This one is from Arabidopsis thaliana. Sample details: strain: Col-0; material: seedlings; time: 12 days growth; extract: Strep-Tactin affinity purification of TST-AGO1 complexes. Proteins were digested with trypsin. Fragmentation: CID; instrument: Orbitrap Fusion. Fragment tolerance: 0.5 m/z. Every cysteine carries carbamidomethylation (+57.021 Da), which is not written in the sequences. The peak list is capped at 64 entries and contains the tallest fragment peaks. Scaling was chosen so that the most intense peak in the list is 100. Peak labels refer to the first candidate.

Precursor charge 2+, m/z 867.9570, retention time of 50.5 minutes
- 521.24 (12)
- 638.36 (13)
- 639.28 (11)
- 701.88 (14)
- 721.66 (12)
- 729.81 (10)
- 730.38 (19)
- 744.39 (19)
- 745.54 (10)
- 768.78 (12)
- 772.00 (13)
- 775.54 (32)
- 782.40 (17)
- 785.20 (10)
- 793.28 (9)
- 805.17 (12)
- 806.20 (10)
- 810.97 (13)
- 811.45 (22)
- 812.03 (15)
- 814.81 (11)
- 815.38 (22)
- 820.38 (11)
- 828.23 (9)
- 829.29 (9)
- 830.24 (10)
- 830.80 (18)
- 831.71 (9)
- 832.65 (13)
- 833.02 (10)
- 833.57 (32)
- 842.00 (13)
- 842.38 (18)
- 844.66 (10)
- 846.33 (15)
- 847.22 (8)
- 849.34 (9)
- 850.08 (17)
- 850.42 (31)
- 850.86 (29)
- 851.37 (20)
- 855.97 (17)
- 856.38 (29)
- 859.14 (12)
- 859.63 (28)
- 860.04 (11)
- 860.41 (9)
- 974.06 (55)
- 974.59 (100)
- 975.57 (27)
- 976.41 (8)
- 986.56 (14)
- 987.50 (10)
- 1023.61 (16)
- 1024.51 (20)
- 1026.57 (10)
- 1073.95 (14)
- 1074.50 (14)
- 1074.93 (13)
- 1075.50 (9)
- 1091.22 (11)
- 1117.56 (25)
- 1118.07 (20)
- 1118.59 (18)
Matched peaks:
m/z 744.39: y7
m/z 986.56: y9 +IE
m/z 859.14: parent-H2O++
m/z 745.54: y7 M+1
m/z 987.50: y9 M+1
First choice: LYGTAQDIEGVIRDGK
Estimated confidence: probable, 90%
Also possible: none
Molecular formula: C75H123N21O26 | Calculated mass: 1733.8948 Da | Share of listed intensity explained: 6% | Observed mass: 1733.899 Da